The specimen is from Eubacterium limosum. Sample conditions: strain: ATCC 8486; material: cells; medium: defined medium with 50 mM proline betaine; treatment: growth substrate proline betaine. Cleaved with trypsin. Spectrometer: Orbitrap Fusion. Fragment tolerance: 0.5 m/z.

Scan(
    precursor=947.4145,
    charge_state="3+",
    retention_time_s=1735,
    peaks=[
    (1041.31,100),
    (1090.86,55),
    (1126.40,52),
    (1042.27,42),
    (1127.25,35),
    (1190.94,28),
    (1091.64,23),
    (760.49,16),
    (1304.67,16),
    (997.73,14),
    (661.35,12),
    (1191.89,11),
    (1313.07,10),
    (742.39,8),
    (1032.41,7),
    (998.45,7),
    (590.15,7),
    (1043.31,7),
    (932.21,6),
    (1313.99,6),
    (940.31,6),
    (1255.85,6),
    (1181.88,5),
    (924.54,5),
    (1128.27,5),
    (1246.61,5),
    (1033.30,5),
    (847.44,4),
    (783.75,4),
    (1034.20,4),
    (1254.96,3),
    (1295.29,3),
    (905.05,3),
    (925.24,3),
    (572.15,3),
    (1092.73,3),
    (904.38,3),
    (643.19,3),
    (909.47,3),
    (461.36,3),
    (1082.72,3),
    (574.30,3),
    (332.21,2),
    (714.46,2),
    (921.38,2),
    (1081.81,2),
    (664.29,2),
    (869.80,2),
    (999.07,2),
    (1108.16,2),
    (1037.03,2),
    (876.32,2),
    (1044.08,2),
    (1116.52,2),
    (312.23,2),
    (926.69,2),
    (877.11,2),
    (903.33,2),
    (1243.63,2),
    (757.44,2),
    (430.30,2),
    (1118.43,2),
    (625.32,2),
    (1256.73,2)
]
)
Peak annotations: 783.75: y13++; 940.31: y16++; 997.73: y17++; 1041.31: y18++; 1090.86: y19++; 1126.40: y20++; 1190.94: y21++; 1313.07: y23++; 461.36: b4+; 590.15: b5+; 661.35: b6+; 760.49: b7+; 847.44: b8+; 574.30: y5-H2O+; 742.39: b7-H2O+
Sequence: DTDEEAVSDAEIIEEEETKDKDDSK (confidence 0.90)
Modifications: none
Theoretical neutral mass: 2839.2254 Da
Precursor mass error: -1.3 ppm
Explained intensity: 54%